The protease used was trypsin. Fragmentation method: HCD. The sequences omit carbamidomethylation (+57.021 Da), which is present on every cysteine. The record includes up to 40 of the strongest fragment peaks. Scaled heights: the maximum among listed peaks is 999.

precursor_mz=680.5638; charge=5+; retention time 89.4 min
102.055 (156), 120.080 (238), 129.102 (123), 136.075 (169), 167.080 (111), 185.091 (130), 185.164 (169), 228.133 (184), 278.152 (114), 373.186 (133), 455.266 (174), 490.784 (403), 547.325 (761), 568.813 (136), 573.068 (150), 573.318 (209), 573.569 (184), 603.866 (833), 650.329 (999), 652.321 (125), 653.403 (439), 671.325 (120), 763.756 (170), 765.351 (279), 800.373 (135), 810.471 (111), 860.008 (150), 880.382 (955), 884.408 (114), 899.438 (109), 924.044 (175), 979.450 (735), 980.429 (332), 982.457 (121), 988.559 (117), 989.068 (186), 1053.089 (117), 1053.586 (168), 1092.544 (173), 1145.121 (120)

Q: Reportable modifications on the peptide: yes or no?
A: None to report.

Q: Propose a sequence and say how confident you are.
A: KRPNGVSAVALLVGEKVQEETTLVDDPFQMK
P(correct): 99%
Other contenders: none found

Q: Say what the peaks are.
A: 102.055 Imm-E, 120.080 Imm-F, 129.102 y1-H2O, 228.133 int. VQ, 278.152 y2, 373.186 int. PFQ, 455.266 b9^2+, 490.784 b10^2+, 547.325 b11^2+, 603.866 b12^2+, 650.329 y5, 653.403 b13^2+, 765.351 y6, 860.008 b17^2+, 880.382 y7, 924.044 b18^2+, 979.450 y8, 988.559 b19^2+, 989.068 b19^2+ M+1, 1053.089 b20^2+, 1053.586 b20^2+ M+1, 1092.544 y9, 1145.121 b22-H2O^2+